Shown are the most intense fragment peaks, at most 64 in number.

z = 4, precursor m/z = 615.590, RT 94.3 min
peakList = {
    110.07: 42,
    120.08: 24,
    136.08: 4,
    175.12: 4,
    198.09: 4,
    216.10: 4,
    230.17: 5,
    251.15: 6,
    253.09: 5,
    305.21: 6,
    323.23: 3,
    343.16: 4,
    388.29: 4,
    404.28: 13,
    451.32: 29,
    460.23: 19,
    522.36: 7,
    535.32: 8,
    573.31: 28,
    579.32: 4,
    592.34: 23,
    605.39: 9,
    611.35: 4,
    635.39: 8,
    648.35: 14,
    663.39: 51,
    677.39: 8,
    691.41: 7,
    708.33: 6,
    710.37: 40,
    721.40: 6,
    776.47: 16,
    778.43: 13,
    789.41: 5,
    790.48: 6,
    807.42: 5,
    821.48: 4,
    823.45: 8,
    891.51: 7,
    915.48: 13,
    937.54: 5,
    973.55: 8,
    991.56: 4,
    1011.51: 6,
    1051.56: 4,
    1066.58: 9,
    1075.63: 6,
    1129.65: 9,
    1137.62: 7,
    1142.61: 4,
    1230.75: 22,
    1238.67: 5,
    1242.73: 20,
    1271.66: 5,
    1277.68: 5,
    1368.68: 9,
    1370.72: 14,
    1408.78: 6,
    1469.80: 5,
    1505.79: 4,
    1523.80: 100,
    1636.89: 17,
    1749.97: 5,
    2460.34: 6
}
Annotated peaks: 175.12 (y1 +R); 460.23 (y4 +GNN); 573.31 (y5 +L); 710.37 (y6 +H); 823.45 (y7 +L); 1051.56 (y9 +DL); 677.39 (b3 +(tmtpro)-RTD); 937.54 (b5 +FL); 1066.58 (b6 +E); 1137.62 (b7 +A); 1238.67 (b8 +T); 648.35 (b9(2+) +G); 1408.78 (b10 +L); 1523.80 (b11 +D); 1636.89 (b12 +L); 1749.97 (b13 +L); 1277.68 (b9-H2O); 1505.79 (b11-H2O); 991.56 (b15-H2O(2+)); 251.15 (LH internal); 110.07 (immonium H); 120.08 (immonium F); 305.21 (cleaved tag)
Ranking: {"(tmtpro)-RTDFLEATGLDLLHLGNNR": "99%"}
Cleavages seen: 13 of 18
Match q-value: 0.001
Protein match: SLIT and NTRK-like family, member 5 (Slitrk5, M0R9U3)
Residues: 426-444
Order not fixed by the main ion series: R1-D3, F4-L5, G16-N18

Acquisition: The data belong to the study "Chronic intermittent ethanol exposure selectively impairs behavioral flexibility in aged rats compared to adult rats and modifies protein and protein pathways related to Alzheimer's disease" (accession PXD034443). Sample origin: Rattus norvegicus. Young adult (8 weeks) and aged (70 weeks) rats received ethanol or water by gavage every other day ten times, then were tested for spatial memory and behavioral flexibility. Hippocampal proteomes and phosphoproteomes were compared between ethanol- and water-treated rats within each age group using TMTpro multiplexing, with one plex per age group fractionated into many runs. Sample details: material: hippocampus; time: young adult (8 weeks old at start); tmt mix: ethanol gavage and water gavage rats; fraction: 8. Digestion was done with trypsin. The experiment used Q Exactive HF as its mass spectrometer.